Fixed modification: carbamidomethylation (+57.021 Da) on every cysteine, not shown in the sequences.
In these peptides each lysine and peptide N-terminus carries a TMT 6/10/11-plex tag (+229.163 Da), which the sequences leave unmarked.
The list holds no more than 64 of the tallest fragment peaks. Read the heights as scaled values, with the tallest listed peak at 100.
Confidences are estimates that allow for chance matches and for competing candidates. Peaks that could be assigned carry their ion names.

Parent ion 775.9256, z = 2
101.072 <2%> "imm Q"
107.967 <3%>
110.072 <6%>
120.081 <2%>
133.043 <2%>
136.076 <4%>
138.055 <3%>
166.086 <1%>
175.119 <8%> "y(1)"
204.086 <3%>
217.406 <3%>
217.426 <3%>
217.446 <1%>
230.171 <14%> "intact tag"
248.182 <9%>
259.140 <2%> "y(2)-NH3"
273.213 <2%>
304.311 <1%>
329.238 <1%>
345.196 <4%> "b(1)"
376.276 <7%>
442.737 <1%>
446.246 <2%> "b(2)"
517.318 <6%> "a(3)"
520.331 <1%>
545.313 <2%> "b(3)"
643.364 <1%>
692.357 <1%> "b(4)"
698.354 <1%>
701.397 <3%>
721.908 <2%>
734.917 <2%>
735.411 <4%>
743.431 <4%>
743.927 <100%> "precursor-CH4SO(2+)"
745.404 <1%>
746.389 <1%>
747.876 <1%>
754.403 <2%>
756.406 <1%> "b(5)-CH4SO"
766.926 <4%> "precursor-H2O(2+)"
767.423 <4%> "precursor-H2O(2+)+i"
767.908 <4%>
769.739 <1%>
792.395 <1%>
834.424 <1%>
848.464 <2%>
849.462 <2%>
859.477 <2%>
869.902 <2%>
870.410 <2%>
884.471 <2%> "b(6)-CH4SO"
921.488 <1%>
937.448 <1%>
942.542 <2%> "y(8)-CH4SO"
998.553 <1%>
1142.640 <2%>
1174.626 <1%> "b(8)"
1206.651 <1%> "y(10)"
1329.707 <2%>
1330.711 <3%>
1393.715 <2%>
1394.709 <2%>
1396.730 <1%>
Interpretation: DTVM[+15.9949]QQLLTTR
Estimated probability: 90%
PTMs: oxidation on M4; Molecular formula: C62[13C]4H116N17[15N]O22S; Precursor mass error: +1.9 ppm; Matched intensity: 58%; Bond coverage: 6 of 10; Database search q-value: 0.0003; Protein: Plasmalemma vesicle-associated protein (Plvap, Q9WV78); Location: 95-105; Organism: Rattus norvegicus; Residues whose order the peaks leave open: Q5-L8

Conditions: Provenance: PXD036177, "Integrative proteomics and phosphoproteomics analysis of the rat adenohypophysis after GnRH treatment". The sample material stems from Rattus norvegicus. Sample conditions: material: adenohypophysis; multiplexed conditions: negative control and GnRH (gonadorelin) treated. Protein digestion was performed with trypsin. Fragment spectra were generated by HCD and measured on Q Exactive HF.